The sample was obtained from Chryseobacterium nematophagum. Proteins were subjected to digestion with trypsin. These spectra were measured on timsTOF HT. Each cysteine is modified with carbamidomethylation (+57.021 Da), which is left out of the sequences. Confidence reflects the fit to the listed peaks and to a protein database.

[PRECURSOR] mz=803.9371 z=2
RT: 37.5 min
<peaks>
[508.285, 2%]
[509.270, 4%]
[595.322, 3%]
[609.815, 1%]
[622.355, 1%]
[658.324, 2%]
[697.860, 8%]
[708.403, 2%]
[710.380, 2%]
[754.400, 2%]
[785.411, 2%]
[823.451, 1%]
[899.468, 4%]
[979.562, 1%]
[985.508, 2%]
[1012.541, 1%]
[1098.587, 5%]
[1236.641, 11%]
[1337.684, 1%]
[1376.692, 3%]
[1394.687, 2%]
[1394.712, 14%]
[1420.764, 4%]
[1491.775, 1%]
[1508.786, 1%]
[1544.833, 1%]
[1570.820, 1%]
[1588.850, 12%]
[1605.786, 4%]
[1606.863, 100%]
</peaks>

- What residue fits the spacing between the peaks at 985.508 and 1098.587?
  The gap equals 113.079 and corresponds to leucine or isoleucine (L/I), which has a residue mass of 113.084.

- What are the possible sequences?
  VIGTHSINYLGGFTK, probability 0.99

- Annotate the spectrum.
  509.270 [y5], 622.355 [y6], 785.411 [y7], 899.468 [y8], 1012.541 [y9], 1236.641 [y11], 1337.684 [y12], 1394.712 [y13], 697.860 [y13(2+)], 754.400 [y14(2+)], 508.285 [b5], 595.322 [b6], 708.403 [b7], 985.508 [b9], 1098.587 [b10], 609.815 [y11-H2O(2+)], 1376.692 [y13-H2O], 1606.863 [prec]